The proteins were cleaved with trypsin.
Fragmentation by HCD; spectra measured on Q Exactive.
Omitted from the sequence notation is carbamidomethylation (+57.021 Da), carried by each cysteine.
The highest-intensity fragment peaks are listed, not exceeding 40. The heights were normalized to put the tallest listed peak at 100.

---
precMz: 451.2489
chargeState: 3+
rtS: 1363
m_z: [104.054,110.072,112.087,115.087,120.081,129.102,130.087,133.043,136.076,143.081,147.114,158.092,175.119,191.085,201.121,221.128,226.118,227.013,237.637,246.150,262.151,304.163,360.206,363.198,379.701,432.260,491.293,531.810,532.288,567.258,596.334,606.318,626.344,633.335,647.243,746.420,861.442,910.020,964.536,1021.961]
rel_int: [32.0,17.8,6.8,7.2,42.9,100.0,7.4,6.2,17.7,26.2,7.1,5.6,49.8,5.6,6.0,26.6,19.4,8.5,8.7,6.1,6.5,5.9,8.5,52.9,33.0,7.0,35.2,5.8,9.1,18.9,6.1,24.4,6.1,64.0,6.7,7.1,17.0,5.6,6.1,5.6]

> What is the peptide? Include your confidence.
* TFRLDLDKTSR 0.99

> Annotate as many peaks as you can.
{"633.335": "b5+", "363.198": "y3+", "175.119": "y1+", "120.081": "imm F", "491.293": "y4+", "221.128": "a2+", "606.318": "y5+", "861.442": "b7+", "532.288": "int FRLD", "237.637": "y4-NH3++", "360.206": "y6++", "746.420": "b6+", "112.087": "imm R-NH3", "262.151": "y2+", "246.150": "y4++", "158.092": "y1-NH3+"}

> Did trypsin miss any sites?
The number of missed sites is 2: after R3 and K8.